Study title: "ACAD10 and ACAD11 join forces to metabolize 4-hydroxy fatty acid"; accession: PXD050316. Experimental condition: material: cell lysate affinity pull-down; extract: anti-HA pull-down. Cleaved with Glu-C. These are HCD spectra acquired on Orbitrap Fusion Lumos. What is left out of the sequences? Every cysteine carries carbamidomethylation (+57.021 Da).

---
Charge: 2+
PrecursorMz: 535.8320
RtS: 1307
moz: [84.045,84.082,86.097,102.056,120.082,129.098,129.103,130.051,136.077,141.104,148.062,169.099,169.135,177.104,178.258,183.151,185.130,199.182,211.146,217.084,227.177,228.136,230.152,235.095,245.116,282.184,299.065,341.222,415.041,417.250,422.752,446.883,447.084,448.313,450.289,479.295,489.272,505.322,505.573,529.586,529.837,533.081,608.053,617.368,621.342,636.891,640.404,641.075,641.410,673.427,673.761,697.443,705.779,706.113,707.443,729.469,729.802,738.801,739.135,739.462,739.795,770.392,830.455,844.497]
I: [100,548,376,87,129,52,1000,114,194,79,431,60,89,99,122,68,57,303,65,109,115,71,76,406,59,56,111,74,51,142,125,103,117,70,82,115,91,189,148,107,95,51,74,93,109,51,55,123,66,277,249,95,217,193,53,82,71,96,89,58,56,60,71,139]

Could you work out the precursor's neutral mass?
In daltons, 1069.649, from (m/z − 1.00728) × 2.

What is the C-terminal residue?
Glutamate, symbol E.

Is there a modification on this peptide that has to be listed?
None to report.

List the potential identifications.
LLNLKKNVE (high)

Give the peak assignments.
Imm-E-H2O = 84.045; Imm-K-NH3 = 84.082; Imm-L/I = 86.097; Imm-E = 102.056; y1-H2O+ = 130.051; y1+ = 148.062; a2+ = 199.182; b2+ = 227.177; b3+ = 341.222; y7++ = 422.752; y8++ = 479.295; y4+ = 489.272; y5+ = 617.368; y7+ = 844.497

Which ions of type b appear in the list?
b2 and b3.